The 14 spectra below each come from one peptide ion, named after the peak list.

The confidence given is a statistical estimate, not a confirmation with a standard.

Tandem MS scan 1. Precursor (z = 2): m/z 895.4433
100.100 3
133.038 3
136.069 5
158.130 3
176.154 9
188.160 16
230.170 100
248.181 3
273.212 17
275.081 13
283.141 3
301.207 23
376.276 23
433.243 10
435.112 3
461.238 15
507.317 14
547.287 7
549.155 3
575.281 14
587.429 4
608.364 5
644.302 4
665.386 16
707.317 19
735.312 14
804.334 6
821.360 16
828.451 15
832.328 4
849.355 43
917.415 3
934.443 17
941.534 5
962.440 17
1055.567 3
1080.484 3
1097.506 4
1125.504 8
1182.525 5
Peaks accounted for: 376.276: y_1; 507.317: y_2; 608.364: y_3; 665.386: y_4; 828.451: y_5; 941.534: y_6; 1055.567: y_7; 301.207: b_1; 461.238: b_2; 575.281: b_3; 735.312: b_4; 849.355: b_5; 962.440: b_6; 1125.504: b_7; 1182.525: b_8; 832.328: b_5-NH3; 273.212: a_1; 433.243: a_2; 547.287: a_3; 707.317: a_4; 821.360: a_5; 934.443: a_6; 1097.506: a_7; 275.081: int. C[Carbamidomethyl]N; 435.112: int. C[Carbamidomethyl]NC[Carbamidomethyl]; 549.155: int. C[Carbamidomethyl]NC[Carbamidomethyl]N; 230.170: tag ion
Match: [TMT6plex]-AC[Carbamidomethyl]NC[Carbamidomethyl]NLYGTMK[TMT6plex]
Probability: 99%
Other possibilities: none in contention
Cleavages seen: 10 of 10
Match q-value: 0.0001
From protein: Laminin subunit gamma-1 (LAMC1, P11047)
Position in protein: 883-893
Precursor neutral mass: 1788.872 Da

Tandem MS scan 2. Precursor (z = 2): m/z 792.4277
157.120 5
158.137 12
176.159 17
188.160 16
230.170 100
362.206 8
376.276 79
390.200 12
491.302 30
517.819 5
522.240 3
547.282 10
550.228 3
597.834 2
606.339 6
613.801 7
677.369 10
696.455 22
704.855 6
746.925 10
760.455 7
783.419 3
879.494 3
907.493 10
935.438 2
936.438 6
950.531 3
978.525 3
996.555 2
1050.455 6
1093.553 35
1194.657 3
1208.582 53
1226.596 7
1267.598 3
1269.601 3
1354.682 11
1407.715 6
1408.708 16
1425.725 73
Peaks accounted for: 376.276: y_1; 491.302: y_2; 606.339: y_3; 677.369: y_4; 517.819: y_5++; 1194.657: y_6; 597.834: y_6++; 390.200: b_1; 550.228: b_2; 907.493: b_3; 978.525: b_4; 1093.553: b_5; 547.282: b_5++; 1208.582: b_6; 362.206: a_1; 522.240: a_2; 879.494: a_3; 950.531: a_4; 783.419: precursor-H2O++; 230.170: tag ion
Match: [TMT6plex]-C[Carbamidomethyl]C[Carbamidomethyl]K[TMT6plex]ADDK[TMT6plex]
Probability: 99%
Other possibilities: none in contention
Cleavages seen: 6 of 6
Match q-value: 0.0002
From protein: Albumin (ALB, P02768)
Position in protein: 582-588
Precursor neutral mass: 1582.841 Da

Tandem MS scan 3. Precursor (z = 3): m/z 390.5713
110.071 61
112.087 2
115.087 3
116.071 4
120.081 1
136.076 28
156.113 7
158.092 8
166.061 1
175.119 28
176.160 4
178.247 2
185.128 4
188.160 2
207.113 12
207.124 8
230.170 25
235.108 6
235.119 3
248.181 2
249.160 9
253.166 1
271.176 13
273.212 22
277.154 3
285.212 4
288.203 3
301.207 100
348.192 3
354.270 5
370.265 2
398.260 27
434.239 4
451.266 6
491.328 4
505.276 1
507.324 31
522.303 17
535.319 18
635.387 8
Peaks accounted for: 175.119: y_1; 288.203: y_2; 451.266: y_3; 522.303: y_4; 635.387: y_5; 301.207: b_1; 398.260: b_2; 535.319: b_3; 158.092: y_1-NH3; 271.176: y_2-NH3; 434.239: y_3-NH3; 505.276: y_4-NH3; 273.212: a_1; 370.265: a_2; 507.324: a_3; 185.128: int. LA; 207.113: int. AY-CO; 207.124: int. PH-CO; 235.108: int. AY; 235.119: int. PH; 249.160: int. YL-CO; 277.154: int. YL; 348.192: int. LAY; 110.071: Imm-H; 112.087: Imm-R-NH3; 136.076: Imm-Y; 230.170: tag ion
Match: [TMT6plex]-APHLAYLR
Probability: 99%
Other possibilities: none in contention
Cleavages seen: 7 of 7
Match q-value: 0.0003
From protein: Acetyl-CoA acetyltransferase, cytosolic (ACAT2, Q9BWD1)
Position in protein: 125-132
Precursor neutral mass: 1168.692 Da

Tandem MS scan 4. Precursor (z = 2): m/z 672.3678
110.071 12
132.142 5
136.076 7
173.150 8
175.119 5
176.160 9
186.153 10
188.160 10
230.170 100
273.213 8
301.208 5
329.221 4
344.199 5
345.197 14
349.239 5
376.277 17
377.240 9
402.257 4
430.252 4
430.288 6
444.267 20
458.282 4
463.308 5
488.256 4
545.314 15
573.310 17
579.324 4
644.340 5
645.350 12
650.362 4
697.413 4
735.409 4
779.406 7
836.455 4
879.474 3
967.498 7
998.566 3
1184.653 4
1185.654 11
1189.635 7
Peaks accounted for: 376.277: y_1; 735.409: y_4; 836.455: y_5; 967.498: y_6; 377.240: b_1; 230.170: tag ion
Match: [TMT6plex]-FMTTEEK[TMT6plex]
Probability: 90%
Other possibilities: none in contention
Cleavages seen: 4 of 6
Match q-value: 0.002
From protein: KH homology domain-containing protein 4 (KHDC4, Q7Z7F0)
Position in protein: 143-149
Precursor neutral mass: 1342.721 Da

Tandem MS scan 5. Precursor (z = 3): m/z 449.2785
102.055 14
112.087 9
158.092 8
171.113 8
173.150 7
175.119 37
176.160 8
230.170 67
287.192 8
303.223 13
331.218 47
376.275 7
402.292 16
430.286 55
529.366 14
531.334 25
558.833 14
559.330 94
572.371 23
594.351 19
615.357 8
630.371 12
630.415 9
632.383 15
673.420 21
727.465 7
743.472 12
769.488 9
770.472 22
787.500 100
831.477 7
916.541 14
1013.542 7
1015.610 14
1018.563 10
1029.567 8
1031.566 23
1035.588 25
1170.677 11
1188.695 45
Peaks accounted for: 175.119: y_1; 787.500: y_5; 916.541: y_6; 1015.610: y_7; 331.218: b_1; 430.286: b_2; 559.330: b_3; 158.092: y_1-NH3; 572.371: y_3-NH3; 673.420: y_4-NH3; 769.488: y_5-H2O; 770.472: y_5-NH3; 303.223: a_1; 402.292: a_2; 531.334: a_3; 102.055: Imm-E; 112.087: Imm-R-NH3; 230.170: tag ion
Match: [TMT6plex]-TVEPTGK[TMT6plex]R
Probability: 99%
Other possibilities: none in contention
Cleavages seen: 4 of 7
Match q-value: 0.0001
From protein: RNA-binding protein RO60 (RO60, P10155)
Position in protein: 363-370
Precursor neutral mass: 1344.814 Da

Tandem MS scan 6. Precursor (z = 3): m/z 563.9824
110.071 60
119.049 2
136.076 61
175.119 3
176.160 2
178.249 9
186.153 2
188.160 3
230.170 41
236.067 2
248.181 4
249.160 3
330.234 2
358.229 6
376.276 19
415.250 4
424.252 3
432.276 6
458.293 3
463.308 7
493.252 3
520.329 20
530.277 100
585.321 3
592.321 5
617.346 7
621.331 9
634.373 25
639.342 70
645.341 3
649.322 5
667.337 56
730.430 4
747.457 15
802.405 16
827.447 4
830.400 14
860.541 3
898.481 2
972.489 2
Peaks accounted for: 376.276: y_1; 463.308: y_2; 520.329: y_3; 634.373: y_4; 747.457: y_5; 860.541: y_6; 358.229: b_1; 415.250: b_2; 530.277: b_3; 667.337: b_4; 830.400: b_5; 617.346: y_4-NH3; 730.430: y_5-NH3; 649.322: b_4-H2O; 330.234: a_1; 639.342: a_4; 802.405: a_5; 110.071: Imm-H; 136.076: Imm-Y; 230.170: tag ion
Match: [TMT6plex]-QGDHYILNGSK[TMT6plex]
Probability: 99%
Other possibilities: none in contention
Cleavages seen: 10 of 10
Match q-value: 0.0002
From protein: Isobutyryl-CoA dehydrogenase, mitochondrial (ACAD8, Q9UKU7)
Position in protein: 179-189
Precursor neutral mass: 1688.925 Da

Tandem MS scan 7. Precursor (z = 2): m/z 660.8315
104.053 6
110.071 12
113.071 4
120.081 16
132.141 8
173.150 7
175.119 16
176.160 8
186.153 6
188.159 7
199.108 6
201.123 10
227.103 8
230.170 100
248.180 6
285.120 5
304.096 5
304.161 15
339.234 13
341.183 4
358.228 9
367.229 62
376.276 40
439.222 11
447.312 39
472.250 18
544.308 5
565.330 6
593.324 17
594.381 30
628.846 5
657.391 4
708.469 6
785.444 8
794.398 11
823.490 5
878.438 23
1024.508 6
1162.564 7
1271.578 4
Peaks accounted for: 175.119: y_1; 304.161: y_2; 358.228: b_1; 544.308: b_2; 657.391: b_3; 104.053: Imm-M; 230.170: tag ion
Match: [TMT6plex]-QWLNMDER
Probability: 90%
Other possibilities: none in contention
Cleavages seen: 5 of 7
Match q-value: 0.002
From protein: Activating signal cointegrator 1 complex subunit 3 (ASCC3, Q8N3C0)
Position in protein: 1587-1594
Precursor neutral mass: 1319.648 Da

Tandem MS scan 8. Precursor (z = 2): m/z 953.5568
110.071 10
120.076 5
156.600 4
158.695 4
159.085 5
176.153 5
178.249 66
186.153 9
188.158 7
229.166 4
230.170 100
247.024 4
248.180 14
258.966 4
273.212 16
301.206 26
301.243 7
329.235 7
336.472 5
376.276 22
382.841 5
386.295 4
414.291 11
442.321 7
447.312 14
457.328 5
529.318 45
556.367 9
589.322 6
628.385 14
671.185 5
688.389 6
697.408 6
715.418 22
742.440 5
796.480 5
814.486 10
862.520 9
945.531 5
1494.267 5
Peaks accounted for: 376.276: y_1; 447.312: y_2; 862.520: y_7; 301.206: b_1; 414.291: b_2; 529.318: b_3; 628.385: b_4; 715.418: b_5; 814.486: b_6; 945.531: b_7; 697.408: b_5-H2O; 796.480: b_6-H2O; 273.212: a_1; 386.295: a_2; 230.170: tag ion
Match: [TMT6plex]-AIDVSVMVGGSTLAK[TMT6plex]
Probability: 99%
Other possibilities: none in contention
Cleavages seen: 10 of 14
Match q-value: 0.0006
From protein: Guanine nucleotide exchange factor VAV2 (VAV2, P52735)
Position in protein: 257-271
Precursor neutral mass: 1905.099 Da

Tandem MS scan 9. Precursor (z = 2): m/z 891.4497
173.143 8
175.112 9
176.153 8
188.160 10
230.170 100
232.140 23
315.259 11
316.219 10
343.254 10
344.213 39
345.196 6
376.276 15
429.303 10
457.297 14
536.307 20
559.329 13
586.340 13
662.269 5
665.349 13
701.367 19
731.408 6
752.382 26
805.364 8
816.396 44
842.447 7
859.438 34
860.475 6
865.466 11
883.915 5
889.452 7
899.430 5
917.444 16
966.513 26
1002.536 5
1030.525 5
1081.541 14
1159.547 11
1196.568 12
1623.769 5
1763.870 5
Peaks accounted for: 376.276: y_1; 536.307: y_2; 665.349: y_3; 752.382: y_4; 865.466: y_5; 966.513: y_6; 1081.541: y_7; 1196.568: y_8; 344.213: b_1; 457.297: b_2; 586.340: b_3; 701.367: b_4; 816.396: b_5; 917.444: b_6; 1030.525: b_7; 899.430: b_6-H2O; 316.219: a_1; 429.303: a_2; 889.452: a_6; 1002.536: a_7; 230.170: tag ion
Match: [TMT6plex]-NLEDDTLSEC[Carbamidomethyl]K[TMT6plex]
Probability: 99%
Other possibilities: none in contention
Cleavages seen: 10 of 10
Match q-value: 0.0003
From protein: Zinc finger protein 638 (ZNF638, Q14966)
Position in protein: 643-653
Precursor neutral mass: 1780.885 Da

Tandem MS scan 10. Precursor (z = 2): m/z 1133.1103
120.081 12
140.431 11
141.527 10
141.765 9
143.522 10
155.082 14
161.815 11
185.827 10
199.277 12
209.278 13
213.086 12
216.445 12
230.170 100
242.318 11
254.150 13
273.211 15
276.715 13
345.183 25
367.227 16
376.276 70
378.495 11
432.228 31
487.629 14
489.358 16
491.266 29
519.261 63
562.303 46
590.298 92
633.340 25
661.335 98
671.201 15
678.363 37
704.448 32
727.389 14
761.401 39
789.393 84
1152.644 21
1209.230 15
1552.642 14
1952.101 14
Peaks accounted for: 376.276: y_1; 489.358: y_2; 704.448: y_4; 1152.644: y_8; 432.228: b_2; 519.261: b_3; 590.298: b_4; 661.335: b_5; 789.393: b_6; 491.266: a_3; 562.303: a_4; 633.340: a_5; 761.401: a_6; 155.082: int. PG; 254.150: int. PGV; 120.081: Imm-F; 230.170: tag ion
Match: [TMT6plex]-DSSAAQPGVAFSVDNTIK[TMT6plex]
Probability: 99%
Other possibilities: none in contention
Cleavages seen: 9 of 17
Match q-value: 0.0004
From protein: Leucine-rich repeat protein SHOC-2 (SHOC2, Q9UQ13)
Position in protein: 56-73
Precursor neutral mass: 2264.206 Da

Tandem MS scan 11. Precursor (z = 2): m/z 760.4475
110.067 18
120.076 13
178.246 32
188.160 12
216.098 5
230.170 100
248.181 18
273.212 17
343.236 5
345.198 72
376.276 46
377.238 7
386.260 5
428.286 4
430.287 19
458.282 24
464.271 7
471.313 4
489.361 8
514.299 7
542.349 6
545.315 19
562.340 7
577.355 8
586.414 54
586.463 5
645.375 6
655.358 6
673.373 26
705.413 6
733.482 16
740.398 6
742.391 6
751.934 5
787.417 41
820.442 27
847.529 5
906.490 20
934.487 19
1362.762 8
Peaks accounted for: 376.276: y_1; 489.361: y_2; 586.414: y_3; 733.482: y_4; 847.529: y_5; 345.198: b_1; 458.282: b_2; 545.315: b_3; 673.373: b_4; 787.417: b_5; 934.487: b_6; 655.358: b_4-H2O; 430.287: a_2; 645.375: a_4; 906.490: a_6; 751.934: precursor-NH3++; 216.098: int. SQ; 230.170: tag ion
Match: [TMT6plex]-DISQNFPIK[TMT6plex]
Probability: 99%
Other possibilities: none in contention
Cleavages seen: 8 of 8
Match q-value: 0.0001
From protein: UDP-glucose:glycoprotein glucosyltransferase 2 (UGGT2, Q9NYU1)
Position in protein: 334-342
Precursor neutral mass: 1518.880 Da

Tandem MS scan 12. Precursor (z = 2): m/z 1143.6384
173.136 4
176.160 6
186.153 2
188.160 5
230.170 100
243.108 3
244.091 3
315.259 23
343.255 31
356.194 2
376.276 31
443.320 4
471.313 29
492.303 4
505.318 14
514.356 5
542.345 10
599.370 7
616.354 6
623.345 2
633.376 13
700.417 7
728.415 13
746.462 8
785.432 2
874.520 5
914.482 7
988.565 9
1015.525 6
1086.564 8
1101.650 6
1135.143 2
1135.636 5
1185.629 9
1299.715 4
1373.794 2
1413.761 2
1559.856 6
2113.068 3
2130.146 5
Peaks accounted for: 376.276: y_1; 505.318: y_2; 633.376: y_3; 746.462: y_4; 874.520: y_5; 988.565: y_6; 1101.650: y_7; 343.255: b_1; 471.313: b_2; 542.345: b_3; 599.370: b_4; 728.415: b_5; 785.432: b_6; 914.482: b_7; 1015.525: b_8; 1086.564: b_9; 1185.629: b_10; 616.354: y_3-NH3; 315.259: a_1; 443.320: a_2; 514.356: a_3; 700.417: a_5; 243.108: int. NQ; 244.091: int. GEG; 356.194: int. LNQ; 230.170: tag ion
Match: [TMT6plex]-IQAGEGETAVLNQLQEK[TMT6plex]
Probability: 99%
Other possibilities: none in contention
Cleavages seen: 16 of 16
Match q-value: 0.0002
From protein: Early endosome antigen 1 (EEA1, Q15075)
Position in protein: 553-569
Precursor neutral mass: 2285.262 Da

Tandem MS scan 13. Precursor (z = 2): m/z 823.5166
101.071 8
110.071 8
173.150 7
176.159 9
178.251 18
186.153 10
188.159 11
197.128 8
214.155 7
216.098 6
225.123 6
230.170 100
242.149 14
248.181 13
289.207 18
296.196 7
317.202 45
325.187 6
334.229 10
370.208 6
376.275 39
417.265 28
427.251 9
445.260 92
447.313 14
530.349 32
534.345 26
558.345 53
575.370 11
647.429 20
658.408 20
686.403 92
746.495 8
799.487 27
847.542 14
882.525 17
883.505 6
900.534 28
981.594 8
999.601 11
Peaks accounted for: 376.275: y_1; 447.313: y_2; 534.345: y_3; 647.429: y_4; 746.495: y_5; 847.542: y_6; 317.202: b_1; 445.260: b_2; 558.345: b_3; 686.403: b_4; 799.487: b_5; 900.534: b_6; 999.601: b_7; 427.251: b_2-H2O; 882.525: b_6-H2O; 883.505: b_6-NH3; 981.594: b_7-H2O; 289.207: a_1; 417.265: a_2; 530.349: a_3; 658.408: a_4; 214.155: int. QL-CO; 242.149: int. QL; 370.208: int. QLQ; 101.071: Imm-Q; 230.170: tag ion
Match: [TMT6plex]-SQLQITVISAK[TMT6plex]
Probability: 99%
Other possibilities: none in contention
Cleavages seen: 10 of 10
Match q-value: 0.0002
From protein: E3 ubiquitin-protein ligase Itchy homolog (ITCH, Q96J02)
Position in protein: 18-28
Precursor neutral mass: 1645.019 Da

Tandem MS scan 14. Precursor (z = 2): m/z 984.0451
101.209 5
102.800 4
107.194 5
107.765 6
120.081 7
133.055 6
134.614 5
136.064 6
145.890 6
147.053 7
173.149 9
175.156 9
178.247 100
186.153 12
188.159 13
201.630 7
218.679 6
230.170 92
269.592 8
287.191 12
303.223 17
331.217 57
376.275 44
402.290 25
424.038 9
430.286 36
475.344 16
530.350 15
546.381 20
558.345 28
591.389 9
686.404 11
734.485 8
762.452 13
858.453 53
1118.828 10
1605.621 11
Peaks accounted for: 376.275: y_1; 475.344: y_2; 546.381: y_3; 762.452: y_5; 331.217: b_1; 430.286: b_2; 558.345: b_3; 686.404: b_4; 858.453: b_6; 303.223: a_1; 402.290: a_2; 530.350: a_3; 120.081: Imm-F; 230.170: tag ion
Match: [TMT6plex]-TVQQGDFSLSEAVK[TMT6plex]
Probability: 99%
Other possibilities: none in contention
Cleavages seen: 9 of 13
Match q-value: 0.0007
From protein: Threonine synthase-like 2 (THNSL2, Q86YJ6)
Position in protein: 294-307
Precursor neutral mass: 1966.076 Da

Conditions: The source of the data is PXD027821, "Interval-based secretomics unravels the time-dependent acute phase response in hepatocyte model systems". This one is from Homo sapiens. The proteins had been digested by trypsin. Instrument of acquisition: Q Exactive.